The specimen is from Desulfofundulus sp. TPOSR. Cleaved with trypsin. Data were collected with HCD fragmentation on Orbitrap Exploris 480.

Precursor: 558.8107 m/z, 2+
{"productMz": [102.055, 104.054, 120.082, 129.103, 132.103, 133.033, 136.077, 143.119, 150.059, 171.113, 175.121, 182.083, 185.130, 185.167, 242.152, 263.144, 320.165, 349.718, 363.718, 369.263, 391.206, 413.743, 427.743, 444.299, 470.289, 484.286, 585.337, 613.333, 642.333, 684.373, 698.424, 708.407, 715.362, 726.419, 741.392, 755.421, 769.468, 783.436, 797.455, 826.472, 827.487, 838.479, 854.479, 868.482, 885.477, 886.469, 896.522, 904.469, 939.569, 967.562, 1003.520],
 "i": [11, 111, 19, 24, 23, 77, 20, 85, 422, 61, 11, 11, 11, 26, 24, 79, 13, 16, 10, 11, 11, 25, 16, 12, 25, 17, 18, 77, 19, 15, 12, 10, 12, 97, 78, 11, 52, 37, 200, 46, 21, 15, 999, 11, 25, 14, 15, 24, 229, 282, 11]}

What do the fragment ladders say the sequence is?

Taking the precursor at m/z 558.8107 with its charge of 2+, we get a neutral mass of 1115.607 Da.

y series, reading in from the C-terminus, initial value water plus a proton (19.018):
y1 150.059: +131.041 = M
y2 263.144: +113.085 = L/I
y3 320.165: +57.021 = G
y4 391.206: +71.041 = A
y(n) 904.469: +513.263 = residues not identified by this step
y(n) 1003.520: +99.051 = V
From the last y ion up to MH+: 113.09 = L/I

b series, read from the N-terminus, starting from a proton (1.007):
b(n) 369.263: +368.256 = residues not identified by this step
b(n) 484.286: +115.023 = D
b(n) 613.333: +129.047 = E
b(n) 726.419: +113.086 = L/I
b(n) 797.455: +71.036 = A
b(n) 854.479: +57.024 = G
b(n) 967.562: +113.083 = L/I
Delta mass, final b ion to full peptide (MH+ minus water): 131.04 = M

The complement of y 904.469 lies 156.11 from b 369.263: R

Match = IVRDELAGLM, mass (calc.) = 1115.601 Da. Caveat: nothing in these steps tells L from I.

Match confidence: high, 99%
Assignments:
102.055,imm. E
104.054,imm. M
143.119,int(GL-CO)
150.059,y(1)
171.113,int(GL)
185.130,int(LA)
185.167,a(2)
242.152,int(LAG)
263.144,y(2)
320.165,y(3)
369.263,b(3)
391.206,y(4)
427.743,b(8)²⁺
484.286,b(4)
585.337,a(5)
613.333,b(5)
698.424,a(6)
708.407,b(6)-H2O
726.419,b(6)
797.455,b(7)
854.479,b(8)
904.469,y(8)
939.569,a(9)
967.562,b(9)
1003.520,y(9)